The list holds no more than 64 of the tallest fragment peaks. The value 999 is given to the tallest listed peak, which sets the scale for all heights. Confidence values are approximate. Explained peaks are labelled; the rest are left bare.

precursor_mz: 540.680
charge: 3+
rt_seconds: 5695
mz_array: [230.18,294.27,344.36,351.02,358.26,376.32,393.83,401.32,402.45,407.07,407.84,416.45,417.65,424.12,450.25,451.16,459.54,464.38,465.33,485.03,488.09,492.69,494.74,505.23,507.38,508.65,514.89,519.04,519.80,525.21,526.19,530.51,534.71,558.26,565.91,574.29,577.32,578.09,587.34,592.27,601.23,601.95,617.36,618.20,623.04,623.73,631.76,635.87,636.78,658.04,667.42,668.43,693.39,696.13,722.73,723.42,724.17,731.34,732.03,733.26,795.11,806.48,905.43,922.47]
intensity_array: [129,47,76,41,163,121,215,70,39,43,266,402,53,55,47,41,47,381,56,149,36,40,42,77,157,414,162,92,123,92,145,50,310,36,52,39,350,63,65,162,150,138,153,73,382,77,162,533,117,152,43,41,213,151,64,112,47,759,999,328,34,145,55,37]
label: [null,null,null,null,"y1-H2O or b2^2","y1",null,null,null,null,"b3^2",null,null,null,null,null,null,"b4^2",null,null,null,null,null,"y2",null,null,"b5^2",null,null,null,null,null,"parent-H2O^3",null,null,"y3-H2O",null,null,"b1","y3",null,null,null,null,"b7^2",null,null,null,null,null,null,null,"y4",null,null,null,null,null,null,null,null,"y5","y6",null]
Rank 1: (+229.16)-K(+229.16)QVLTSEK(+229.16)
Conf.: near certain, 99%
Competing matches: n/a
Chemical formula: C64[13C]12H133N14[15N]3O20 | Calculated mass: 1619.0226 Da | Share of listed intensity explained: 26% | Backbone bonds with an ion: 7 of 7 | Organism: Rattus norvegicus | Observed mass: 1619.018 Da

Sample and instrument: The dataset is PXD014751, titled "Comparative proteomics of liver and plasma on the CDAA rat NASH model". This sample is of Rattus norvegicus origin. The sample: strain: Han Wistar (RjHan:WI); time: 12 weeks on diet; diet: CDAA and CSAA animals mixed in one TMT plex. Protease used: trypsin. Precursors were fragmented using CID; instrument: Orbitrap Fusion Lumos. Expect fragment mass errors of up to 0.5 m/z.